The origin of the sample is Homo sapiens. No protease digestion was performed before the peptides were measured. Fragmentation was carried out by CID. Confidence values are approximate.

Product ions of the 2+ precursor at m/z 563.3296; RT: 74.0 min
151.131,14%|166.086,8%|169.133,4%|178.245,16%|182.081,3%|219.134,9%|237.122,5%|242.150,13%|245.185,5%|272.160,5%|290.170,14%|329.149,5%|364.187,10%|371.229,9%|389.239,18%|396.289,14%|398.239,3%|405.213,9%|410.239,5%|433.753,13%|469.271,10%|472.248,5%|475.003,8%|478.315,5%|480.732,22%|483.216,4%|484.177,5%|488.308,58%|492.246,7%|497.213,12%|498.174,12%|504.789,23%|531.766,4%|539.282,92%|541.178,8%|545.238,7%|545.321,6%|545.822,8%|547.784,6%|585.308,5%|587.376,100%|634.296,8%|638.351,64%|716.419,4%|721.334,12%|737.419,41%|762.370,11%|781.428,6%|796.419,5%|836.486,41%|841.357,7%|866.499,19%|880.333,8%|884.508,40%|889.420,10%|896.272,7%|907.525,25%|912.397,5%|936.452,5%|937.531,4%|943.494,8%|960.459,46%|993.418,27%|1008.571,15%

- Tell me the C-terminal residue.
  V (valine).

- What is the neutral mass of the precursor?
  The neutral mass is 1124.645 Da, from (m/z − 1.00728) × 2.

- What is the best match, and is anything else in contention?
  #1 GLAPAEVVVATV - 99%

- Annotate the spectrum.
  y2 at 219.13; b3 at 242.15; y3-H2O at 272.16; y3 at 290.17; y4-H2O at 371.23; y4 at 389.24; b5 at 410.24; y5 at 488.31; b6 at 539.28; y6 at 587.38; b7 at 638.35; y7 at 716.42; b8 at 737.42; b9 at 836.49; y9-H2O at 866.50; y9 at 884.51; b10 at 907.53; y10-H2O at 937.53; b11 at 1008.57

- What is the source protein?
  Myocardin-related transcription factor A (MRTFA, Q969V6), residues 425 to 436.

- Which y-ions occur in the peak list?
  y2, y3, y4, y5, y6, y7 and y9.

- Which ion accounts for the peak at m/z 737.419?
  The peak at m/z 737.419 comes from b8, that is, the first 8 residues (GLAPAEVV), charge 1+.

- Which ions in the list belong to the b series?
  b3, b5, b6, b7, b8, b9, b10 and b11.